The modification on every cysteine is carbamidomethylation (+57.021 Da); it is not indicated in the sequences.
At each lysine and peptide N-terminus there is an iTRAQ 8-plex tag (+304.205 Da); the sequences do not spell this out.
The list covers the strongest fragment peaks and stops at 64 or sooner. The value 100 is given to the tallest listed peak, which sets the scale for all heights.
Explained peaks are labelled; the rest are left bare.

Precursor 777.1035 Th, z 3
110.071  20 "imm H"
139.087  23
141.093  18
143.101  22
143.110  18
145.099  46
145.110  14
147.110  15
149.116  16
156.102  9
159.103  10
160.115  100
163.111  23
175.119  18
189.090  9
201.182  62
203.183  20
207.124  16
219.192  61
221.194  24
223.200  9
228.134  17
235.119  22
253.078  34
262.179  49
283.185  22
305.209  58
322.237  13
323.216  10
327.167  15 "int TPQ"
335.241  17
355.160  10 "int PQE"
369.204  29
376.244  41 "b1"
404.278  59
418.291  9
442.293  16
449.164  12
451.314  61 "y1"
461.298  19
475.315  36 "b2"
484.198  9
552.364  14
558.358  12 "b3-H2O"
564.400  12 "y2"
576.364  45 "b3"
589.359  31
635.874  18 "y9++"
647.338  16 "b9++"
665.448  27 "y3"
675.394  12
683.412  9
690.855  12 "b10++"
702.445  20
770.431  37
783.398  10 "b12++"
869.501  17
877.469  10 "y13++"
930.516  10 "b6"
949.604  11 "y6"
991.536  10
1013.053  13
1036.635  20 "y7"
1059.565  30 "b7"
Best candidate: AVTPQEEPHSANVTLK (confident)
PTMs: only the fixed ones | Theoretical neutral mass: 2328.2899 Da | Mass error: -0.5 ppm | Intensity explained: 28% | Backbone bonds with an ion: 11 of 15 | Observed mass: 2328.289 Da | Order not shown by the fragments: P4-E6, P8-H9, A11-N12

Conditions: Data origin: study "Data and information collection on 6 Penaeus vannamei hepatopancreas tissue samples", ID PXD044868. The sample was obtained from Penaeus vannamei. Digested with trypsin. Note that the instrument was Q Exactive HF.